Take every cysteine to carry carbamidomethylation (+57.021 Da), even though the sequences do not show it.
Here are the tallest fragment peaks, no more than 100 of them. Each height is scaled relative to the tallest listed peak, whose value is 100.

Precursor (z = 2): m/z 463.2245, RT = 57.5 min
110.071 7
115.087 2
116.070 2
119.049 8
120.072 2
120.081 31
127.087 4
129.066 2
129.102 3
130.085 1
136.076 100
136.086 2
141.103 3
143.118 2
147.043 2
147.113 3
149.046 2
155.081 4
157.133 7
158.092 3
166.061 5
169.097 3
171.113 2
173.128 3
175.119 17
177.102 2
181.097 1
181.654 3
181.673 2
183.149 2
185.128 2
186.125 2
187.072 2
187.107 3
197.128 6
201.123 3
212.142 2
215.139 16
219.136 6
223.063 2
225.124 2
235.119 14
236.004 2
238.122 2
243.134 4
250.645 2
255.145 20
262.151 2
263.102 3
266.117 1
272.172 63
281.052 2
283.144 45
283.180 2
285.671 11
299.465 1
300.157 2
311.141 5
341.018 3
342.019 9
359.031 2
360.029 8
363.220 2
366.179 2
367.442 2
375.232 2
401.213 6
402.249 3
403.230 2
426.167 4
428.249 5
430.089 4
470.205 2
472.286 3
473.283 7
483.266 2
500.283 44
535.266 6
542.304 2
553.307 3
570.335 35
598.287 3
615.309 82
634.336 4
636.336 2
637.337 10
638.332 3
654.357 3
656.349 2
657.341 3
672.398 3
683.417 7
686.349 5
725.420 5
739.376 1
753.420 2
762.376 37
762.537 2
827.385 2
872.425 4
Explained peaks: 136.076 (imm. Y); 615.309 (y5); 272.172 (y2); 283.144 (a2); 500.283 (y4); 762.376 (y6); 120.081 (imm. F); 255.145 (y2-NH3); 175.119 (y1); 401.213 (y3); 311.141 (b2); 426.167 (b3); 158.092 (y1-NH3); 263.102 (internal FD); 598.287 (y5-NH3); 250.645 (y4^2)
Suggested sequence: YFDVEPR
Confidence: 99%
Mods: none
Molecular formula: C43H60N10O13
Calculated monoisotopic mass: 924.4341 Da
Error: +0.3 ppm
Matched intensity: 59%
Bond coverage: 6 of 6
Source protein: Glutamate decarboxylase (gadB, I6YG46)
Protein positions: 173-179
Protein's organism: Mycobacterium tuberculosis

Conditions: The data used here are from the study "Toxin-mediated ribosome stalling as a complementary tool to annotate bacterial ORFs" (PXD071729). The sample was obtained from Mycobacterium tuberculosis H37Rv. Proteolytic enzyme: trypsin. Acquired on Orbitrap Eclipse.